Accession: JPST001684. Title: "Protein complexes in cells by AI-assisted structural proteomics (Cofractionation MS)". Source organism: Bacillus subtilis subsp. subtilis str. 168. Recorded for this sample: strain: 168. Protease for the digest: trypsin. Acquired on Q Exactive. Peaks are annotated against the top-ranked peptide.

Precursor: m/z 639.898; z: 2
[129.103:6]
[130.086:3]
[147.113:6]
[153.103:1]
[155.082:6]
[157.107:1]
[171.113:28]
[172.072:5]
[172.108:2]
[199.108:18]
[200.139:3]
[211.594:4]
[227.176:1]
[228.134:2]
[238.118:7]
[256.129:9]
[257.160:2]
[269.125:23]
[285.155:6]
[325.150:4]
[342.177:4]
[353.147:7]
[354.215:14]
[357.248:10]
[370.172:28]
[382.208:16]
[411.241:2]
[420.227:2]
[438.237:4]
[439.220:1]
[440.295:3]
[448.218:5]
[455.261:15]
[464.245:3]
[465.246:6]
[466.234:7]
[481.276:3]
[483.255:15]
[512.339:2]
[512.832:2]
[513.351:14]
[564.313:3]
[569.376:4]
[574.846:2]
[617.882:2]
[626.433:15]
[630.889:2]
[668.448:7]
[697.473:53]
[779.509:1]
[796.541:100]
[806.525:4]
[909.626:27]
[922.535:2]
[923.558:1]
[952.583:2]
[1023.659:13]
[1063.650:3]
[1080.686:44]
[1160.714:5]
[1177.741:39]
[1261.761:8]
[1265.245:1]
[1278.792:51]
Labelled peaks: y1 147.11, y3 357.25, y4 513.35, y5 626.43, y6 697.47, y7 796.54, y8 909.63, y9 1023.66, y9 2+ 512.34, y10 1080.69, y11 1177.74, b2 199.11, b3 256.13, b4 370.17, b5 483.26, b9 922.54, y1-H2O 129.10, y1-NH3 130.09, y7-NH3 779.51, y10-NH3 1063.65, y11-NH3 1160.71, b3-H2O 238.12, b4-NH3 353.15, b5-H2O 465.25, b5-NH3 466.23, b6-H2O 564.31, a2 171.11, a3 228.13, a4 342.18, a5 455.26, precursor-H2O 2+ 630.89, precursor 1278.79, internal PG 155.08, internal GN 172.07, internal PGN 269.13, internal GNI 285.16, internal PGNI 382.21, internal VAIR 440.30, internal PGNIV 481.28
Best match: TPGNIVAIRPLK, 0.99
Mods: none; Formula: C58H103N17O15; Theoretical neutral mass: 1277.7820 Da; Backbone bonds with an ion: 10 of 11; Protein: Cell shape-determining protein Mbl (mbl, P39751); Residues: 55-66; Organism: Bacillus subtilis; Residues the ladder does not order: P10-L11